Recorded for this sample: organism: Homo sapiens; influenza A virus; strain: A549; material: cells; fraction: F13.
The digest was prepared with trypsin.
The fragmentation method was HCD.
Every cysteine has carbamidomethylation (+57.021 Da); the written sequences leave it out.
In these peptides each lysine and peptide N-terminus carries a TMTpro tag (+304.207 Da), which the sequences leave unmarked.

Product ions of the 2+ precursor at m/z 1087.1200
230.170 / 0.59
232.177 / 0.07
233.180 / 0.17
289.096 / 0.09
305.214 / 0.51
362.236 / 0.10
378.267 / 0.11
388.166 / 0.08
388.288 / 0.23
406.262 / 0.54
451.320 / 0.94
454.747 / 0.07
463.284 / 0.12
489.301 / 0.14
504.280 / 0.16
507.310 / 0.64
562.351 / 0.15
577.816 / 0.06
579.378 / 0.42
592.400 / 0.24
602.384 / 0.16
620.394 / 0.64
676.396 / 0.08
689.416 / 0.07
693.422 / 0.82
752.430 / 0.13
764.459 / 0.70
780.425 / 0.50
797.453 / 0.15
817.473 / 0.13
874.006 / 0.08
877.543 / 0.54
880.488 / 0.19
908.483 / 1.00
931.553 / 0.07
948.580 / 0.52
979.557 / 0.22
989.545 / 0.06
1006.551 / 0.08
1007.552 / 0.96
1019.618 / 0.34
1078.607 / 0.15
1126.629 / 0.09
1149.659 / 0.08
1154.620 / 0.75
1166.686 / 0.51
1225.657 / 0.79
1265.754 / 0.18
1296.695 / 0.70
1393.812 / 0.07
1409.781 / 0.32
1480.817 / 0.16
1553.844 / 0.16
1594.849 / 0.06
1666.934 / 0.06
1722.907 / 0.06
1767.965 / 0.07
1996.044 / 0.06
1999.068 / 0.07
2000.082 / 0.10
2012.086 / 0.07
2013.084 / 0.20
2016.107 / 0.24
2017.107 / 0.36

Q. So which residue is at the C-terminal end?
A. K = lysine.

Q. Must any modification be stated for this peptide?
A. Modifications to report: none.

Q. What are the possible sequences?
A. TTICQVFAALANQK (confident, 99%)

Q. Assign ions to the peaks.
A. y1 +K 451.320 | y2 +Q 579.378 | y3 +N 693.422 | y4 +A 764.459 | y5 +L 877.543 | y6 +A 948.580 | y7 +A 1019.618 | y8 +F 1166.686 | y9 +V 1265.754 | y10 +Q 1393.812 | y11 +C 1553.844 | y12 +I 1666.934 | y13 +T 1767.965 | b1 +T 406.262 | b2 +T 507.310 | b3 +I 620.394 | b4 +C 780.425 | b5 +Q 908.483 | b6 +V 1007.552 | b7 +F 1154.620 | b8 +A 1225.657 | b9 +A 1296.695 | b10 +L 1409.781 | b11 +A 1480.817 | b12 +N 1594.849 | b13 +Q 1722.907 | y2-17 562.351 | y3-17 676.396 | y6-17 931.553 | y8-17 1149.659 | b2-18 489.301 | b3-18 602.384 | b6-18 989.545 | a1 378.267 | a3 592.400 | a4 752.430 | a5 880.488 | a6 979.557 | a7 1126.629 | parent-17^2 1078.607 | internal CQ 289.096 | internal CQV 388.166 | tag ion 305.214

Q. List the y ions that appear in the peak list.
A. y1, y2, y3, y4, y5, y6, y7, y8, y9, y10, y11, y12 and y13.

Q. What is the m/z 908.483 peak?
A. The signal at m/z 908.483 corresponds to b5, namely the first 5 residues (TTICQ), charge 1+.